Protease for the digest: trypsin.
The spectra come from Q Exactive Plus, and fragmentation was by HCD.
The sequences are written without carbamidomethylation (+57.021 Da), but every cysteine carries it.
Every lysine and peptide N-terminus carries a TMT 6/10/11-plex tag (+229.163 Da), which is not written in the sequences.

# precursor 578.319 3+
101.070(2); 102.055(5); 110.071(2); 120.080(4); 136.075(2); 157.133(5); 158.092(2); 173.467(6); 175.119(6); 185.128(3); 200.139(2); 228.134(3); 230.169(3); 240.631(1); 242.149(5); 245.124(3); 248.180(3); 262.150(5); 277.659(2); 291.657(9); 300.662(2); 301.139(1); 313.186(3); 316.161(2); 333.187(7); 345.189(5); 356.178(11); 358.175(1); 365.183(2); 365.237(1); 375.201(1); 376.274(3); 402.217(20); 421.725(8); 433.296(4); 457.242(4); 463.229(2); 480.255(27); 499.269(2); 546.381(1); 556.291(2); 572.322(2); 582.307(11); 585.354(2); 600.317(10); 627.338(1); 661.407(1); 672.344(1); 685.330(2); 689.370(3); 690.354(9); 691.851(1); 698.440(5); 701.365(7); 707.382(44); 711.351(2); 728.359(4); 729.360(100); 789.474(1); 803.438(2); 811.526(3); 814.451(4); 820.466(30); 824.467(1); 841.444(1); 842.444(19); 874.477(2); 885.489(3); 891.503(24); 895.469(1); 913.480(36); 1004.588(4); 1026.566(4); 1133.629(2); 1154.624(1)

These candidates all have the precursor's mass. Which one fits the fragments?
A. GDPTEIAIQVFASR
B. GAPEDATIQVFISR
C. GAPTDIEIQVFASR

Chosen: A (GDPTEIAIQVFASR). The b and y ions that match come to 18 for A, 2 for B and 10 for C.

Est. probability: 99%
Ions assigned: {"Imm-Q": 101.070, "Imm-E": 102.055, "Imm-F": 120.080, "internal-IA-CO": 157.133, "y1-NH3": 158.092, "y1": 175.119, "internal-IA": 185.128, "internal-QV-CO": 200.139, "internal-QV": 228.134, "cleaved tag": 230.169, "y4^2": 240.631, "internal-IQ": 242.149, "y2-NH3": 245.124, "y2": 262.150, "internal-AIQ": 313.186, "y3-NH3": 316.161, "y3": 333.187, "y6-H2O^2": 345.189, "internal-QVF": 375.201, "b2": 402.217, "y4-NH3": 463.229, "y4": 480.255, "b3": 499.269, "a4": 572.322, "b4-H2O": 582.307, "b4": 600.317, "y6-H2O": 689.370, "y6-NH3": 690.354, "a5": 701.365, "y6": 707.382, "b5-H2O": 711.351, "b5": 729.360, "y7-NH3": 803.438, "a6": 814.451, "y7": 820.466, "b6": 842.444, "y8-NH3": 874.477, "a7": 885.489, "y8": 891.503, "b7-H2O": 895.469, "b7": 913.480, "y9": 1004.588, "b8": 1026.566, "y10": 1133.629, "b9": 1154.624}